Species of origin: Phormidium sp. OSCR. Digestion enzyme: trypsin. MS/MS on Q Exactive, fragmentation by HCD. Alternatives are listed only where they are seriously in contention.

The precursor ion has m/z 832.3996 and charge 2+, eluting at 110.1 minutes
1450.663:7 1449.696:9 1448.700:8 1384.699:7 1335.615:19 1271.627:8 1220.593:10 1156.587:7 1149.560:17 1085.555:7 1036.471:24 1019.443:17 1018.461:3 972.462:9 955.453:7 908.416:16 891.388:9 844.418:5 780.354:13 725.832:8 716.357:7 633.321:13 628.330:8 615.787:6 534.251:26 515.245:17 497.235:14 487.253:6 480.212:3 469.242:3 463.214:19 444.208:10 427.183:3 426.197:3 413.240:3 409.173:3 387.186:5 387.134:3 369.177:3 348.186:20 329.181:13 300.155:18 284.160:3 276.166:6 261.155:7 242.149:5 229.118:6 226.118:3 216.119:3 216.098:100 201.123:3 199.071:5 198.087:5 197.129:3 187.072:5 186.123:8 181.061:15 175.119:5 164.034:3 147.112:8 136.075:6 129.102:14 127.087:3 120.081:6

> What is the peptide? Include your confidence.
SQLDALQQM[Oxidation]VADSNK, probability 0.99

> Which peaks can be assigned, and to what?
[(216.098, "b2"), (534.251, "y5"), (1036.471, "y9"), (348.186, "y3"), (1335.615, "y12"), (463.214, "y4"), (300.155, "LDA internal"), (1019.443, "y9-NH3"), (515.245, "b5"), (1149.560, "y10"), (908.416, "y8"), (129.102, "y1-H2O"), (497.235, "b5-H2O"), (329.181, "b3"), (633.321, "y6"), (780.354, "y7"), (1220.593, "y11"), (444.208, "b4"), (891.388, "y8-NH3"), (1449.696, "y13 isotope"), (628.330, "b6"), (1448.700, "y13"), (147.112, "y1"), (1271.627, "y12-CH4SO"), (261.155, "y2"), (716.357, "y7-CH4SO"), (1085.555, "y10-CH4SO"), (1156.587, "y11-CH4SO"), (1384.699, "y13-CH4SO"), (229.118, "LD internal"), (487.253, "a5"), (844.418, "y8-CH4SO"), (242.149, "QL internal"), (198.087, "b2-H2O"), (187.072, "DA internal"), (199.071, "b2-NH3"), (426.197, "b4-H2O"), (413.240, "LDAL internal"), (201.123, "LD-CO internal"), (427.183, "b4-NH3"), (1018.461, "y9-H2O")]

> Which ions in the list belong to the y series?
y1, y2, y3, y4, y5, y6, y7, y8, y9, y10, y11, y12 and y13.

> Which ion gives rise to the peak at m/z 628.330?
The signal at m/z 628.330 is annotated b6: the first 6 residues (SQLDAL), charge 1+.

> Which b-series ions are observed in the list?
b2, b3, b4, b5 and b6.